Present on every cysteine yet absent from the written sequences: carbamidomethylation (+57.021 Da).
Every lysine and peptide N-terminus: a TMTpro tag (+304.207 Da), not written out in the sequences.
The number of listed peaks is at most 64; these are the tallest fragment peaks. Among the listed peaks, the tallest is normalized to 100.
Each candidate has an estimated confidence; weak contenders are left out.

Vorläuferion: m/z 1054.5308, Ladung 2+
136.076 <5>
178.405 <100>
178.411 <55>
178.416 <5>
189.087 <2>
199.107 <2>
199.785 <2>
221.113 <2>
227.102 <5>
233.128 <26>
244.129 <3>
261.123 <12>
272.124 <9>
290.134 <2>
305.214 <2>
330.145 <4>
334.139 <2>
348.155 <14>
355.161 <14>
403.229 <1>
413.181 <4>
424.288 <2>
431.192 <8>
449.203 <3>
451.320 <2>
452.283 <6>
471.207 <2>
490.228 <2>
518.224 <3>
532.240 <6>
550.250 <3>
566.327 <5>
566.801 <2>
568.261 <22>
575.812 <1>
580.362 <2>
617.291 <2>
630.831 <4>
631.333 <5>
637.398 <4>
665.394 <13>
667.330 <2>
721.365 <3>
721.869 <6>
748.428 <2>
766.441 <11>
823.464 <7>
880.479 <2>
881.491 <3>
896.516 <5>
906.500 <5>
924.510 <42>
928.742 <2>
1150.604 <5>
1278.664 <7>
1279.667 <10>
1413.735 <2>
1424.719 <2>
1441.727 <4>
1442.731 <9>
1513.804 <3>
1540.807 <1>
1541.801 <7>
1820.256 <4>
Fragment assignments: 924.510 -> b6; 568.261 -> y5; 355.161 -> internal PEQ; 348.155 -> internal PYS; 665.394 -> b3; 766.441 -> b4; 1279.667 -> b9 iso1; 823.464 -> b5; 1278.664 -> b9; 452.283 -> b1; 1150.604 -> b8; 136.076 -> Y immonium; 896.516 -> a6; 566.327 -> b2; 906.500 -> b6-H2O; 1441.727 -> b10; 637.398 -> a3; 330.145 -> internal PYS-H2O; 550.250 -> y5-H2O; 518.224 -> internal PEQY; 449.203 -> internal PYST; 617.291 -> internal PEQYV; 1413.735 -> a10; 221.113 -> y2; 748.428 -> b4-H2O; 305.214 -> whole tag; 471.207 -> y4; 290.134 -> y3-H2O; 424.288 -> a1; 667.330 -> y6; 1540.807 -> b11
Sequence: FNVTGTPEQYVPYSTT (high)
Elemental formula: C90[13C]7H143N19[15N]2O31 | Cleavages seen: 12 of 15 | Precursor neutral mass: 2107.047 Da

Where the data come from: Species sampled: Homo sapiens. Digestion of the proteins employed trypsin. The spectra come from Orbitrap Fusion Lumos, and fragmentation was by HCD.